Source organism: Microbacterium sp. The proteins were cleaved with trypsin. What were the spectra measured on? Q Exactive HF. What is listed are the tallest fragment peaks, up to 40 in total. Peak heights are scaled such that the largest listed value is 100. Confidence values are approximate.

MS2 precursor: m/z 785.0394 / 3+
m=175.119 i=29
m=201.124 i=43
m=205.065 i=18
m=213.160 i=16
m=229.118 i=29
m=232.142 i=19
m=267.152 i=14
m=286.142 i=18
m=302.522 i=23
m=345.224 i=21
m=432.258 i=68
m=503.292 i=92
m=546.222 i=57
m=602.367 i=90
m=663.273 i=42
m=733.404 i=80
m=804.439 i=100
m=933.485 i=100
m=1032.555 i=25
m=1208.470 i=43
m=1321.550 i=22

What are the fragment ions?
y1 +R 175.12
y2 +G 232.14
y3 +I 345.22
y4 +S 432.26
y5 +A 503.29
y6 +V 602.37
y7 +M 733.40
y8 +A 804.44
y9 +E 933.49
y10 +V 1032.56
b2 +DI 229.12
b3 +G 286.14
b6 +M(ox)ET 663.27
b11 1208.47
b12 +L 1321.55
a2 201.12
internal GM(ox) 205.07
internal LV 213.16
internal PFEGD 546.22

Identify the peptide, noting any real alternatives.
- DIGM(ox)ETPFEGDLVEAMVASIGR (confidence 0.99)

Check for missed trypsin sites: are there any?
The peptide contains none.

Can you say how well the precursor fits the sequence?
Expected m/z 785.0399; deviation -0.6 ppm.

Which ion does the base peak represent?
The ion at m/z 933.485 is y9, corresponding to the last 9 residues (EAMVASIGR), charge 1+.

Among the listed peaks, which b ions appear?
b2, b3, b6, b11 and b12.